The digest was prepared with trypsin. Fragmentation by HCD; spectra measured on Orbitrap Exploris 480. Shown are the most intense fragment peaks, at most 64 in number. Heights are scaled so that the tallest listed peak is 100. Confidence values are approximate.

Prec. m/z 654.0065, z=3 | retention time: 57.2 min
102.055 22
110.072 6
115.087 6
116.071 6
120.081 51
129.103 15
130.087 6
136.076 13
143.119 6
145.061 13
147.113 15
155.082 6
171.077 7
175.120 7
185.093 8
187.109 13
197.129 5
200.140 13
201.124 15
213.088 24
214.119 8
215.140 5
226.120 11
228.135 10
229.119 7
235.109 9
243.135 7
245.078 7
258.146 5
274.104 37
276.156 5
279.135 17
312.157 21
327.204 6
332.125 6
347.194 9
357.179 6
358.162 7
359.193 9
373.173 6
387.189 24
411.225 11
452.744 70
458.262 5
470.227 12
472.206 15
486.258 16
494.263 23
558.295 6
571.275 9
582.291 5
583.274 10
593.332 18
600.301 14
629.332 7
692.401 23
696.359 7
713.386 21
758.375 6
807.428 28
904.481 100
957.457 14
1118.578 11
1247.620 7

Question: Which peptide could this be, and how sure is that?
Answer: SGEIVNIEDVPDVVFAEK
Reliability: 99%

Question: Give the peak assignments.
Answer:
m/z 102.055: E immonium
m/z 120.081: F immonium
m/z 129.103: y1-18
m/z 130.087: y1-17
m/z 145.061: b2
m/z 147.113: y1
m/z 185.093: int PD-28
m/z 197.129: int VP
m/z 200.140: int NI-28
m/z 213.088: int PD
m/z 214.119: int VN
m/z 215.140: int EI-28
m/z 228.135: int NI
m/z 243.135: int EI
m/z 245.078: int ED
m/z 258.146: y2-18
m/z 274.104: b3
m/z 276.156: y2
m/z 312.157: int DVP
m/z 327.204: int IVN
m/z 347.194: y3
m/z 357.179: int NIE
m/z 358.162: int IED
m/z 359.193: a4
m/z 387.189: b4
m/z 411.225: int VPDV
m/z 452.744: y8(2+)
m/z 458.262: a5
m/z 472.206: int NIED
m/z 486.258: b5
m/z 494.263: y4
m/z 558.295: int PDVVF
m/z 582.291: b6-18
m/z 583.274: b6-17
m/z 593.332: y5
m/z 600.301: b6
m/z 629.332: int PDVVFA
m/z 692.401: y6
m/z 696.359: b7-17
m/z 713.386: b7
m/z 807.428: y7
m/z 904.481: y8
m/z 957.457: b9
m/z 1118.578: y10
m/z 1247.620: y11